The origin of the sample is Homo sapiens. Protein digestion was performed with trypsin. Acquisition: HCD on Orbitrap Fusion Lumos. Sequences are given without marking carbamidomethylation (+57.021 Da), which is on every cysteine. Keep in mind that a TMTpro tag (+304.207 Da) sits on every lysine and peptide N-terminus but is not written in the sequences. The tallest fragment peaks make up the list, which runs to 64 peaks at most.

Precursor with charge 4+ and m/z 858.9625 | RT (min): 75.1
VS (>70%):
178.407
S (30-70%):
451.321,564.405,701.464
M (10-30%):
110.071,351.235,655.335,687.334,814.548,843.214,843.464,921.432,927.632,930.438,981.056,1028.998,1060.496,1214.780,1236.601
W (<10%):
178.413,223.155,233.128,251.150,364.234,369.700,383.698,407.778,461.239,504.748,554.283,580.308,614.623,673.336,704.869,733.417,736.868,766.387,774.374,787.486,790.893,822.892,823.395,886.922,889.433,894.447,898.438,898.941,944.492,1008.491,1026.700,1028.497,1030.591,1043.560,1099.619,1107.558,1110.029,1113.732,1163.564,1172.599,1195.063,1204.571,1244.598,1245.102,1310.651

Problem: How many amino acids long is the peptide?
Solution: 24 residues.

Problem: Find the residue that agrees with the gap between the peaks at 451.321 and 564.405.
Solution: The separation is 113.084, consistent with leucine or isoleucine (L/I) at residue mass 113.084.

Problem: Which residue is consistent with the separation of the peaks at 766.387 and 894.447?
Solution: The step is 128.060; glutamine (Q) has residue mass 128.059 and matches it.

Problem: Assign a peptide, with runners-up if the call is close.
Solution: M[+15.9949]QWQNVEHVGDQSPYVTSVILHIK
Confidence: secure

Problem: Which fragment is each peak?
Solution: 110.07 is Imm-H, 223.16 is internal LH-CO, 251.15 is internal LH, 351.24 is y3(2+), 364.23 is internal ILH, 407.78 is y4(2+), 451.32 is y1, 461.24 is internal PYVT, 564.41 is y2, 580.31 is b2, 687.33 is b8(2+), 701.46 is y3, 736.87 is b9(2+), 766.39 is b3, 787.49 is y11(2+), 814.55 is y4, 822.89 is b11(2+), 823.40 is b11(2+)+i, 886.92 is b12(2+), 894.45 is b4, 921.43 is b13-H2O(2+), 927.63 is y5, 930.44 is b13(2+), 944.49 is b5-CH4SO, 981.06 is y15(2+), 1008.49 is b5, 1026.70 is y6, 1030.59 is y16(2+), 1043.56 is b6-CH4SO, 1060.50 is b15(2+), 1107.56 is b6, 1110.03 is b16(2+), 1113.73 is y7, 1172.60 is b7-CH4SO, 1195.06 is b18-H2O(2+), 1214.78 is y8, 1236.60 is b7, 1244.60 is b19-H2O(2+), 1245.10 is b19-NH3(2+)

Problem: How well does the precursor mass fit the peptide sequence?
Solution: Calculated m/z 858.9612 implies an error of +1.5 ppm.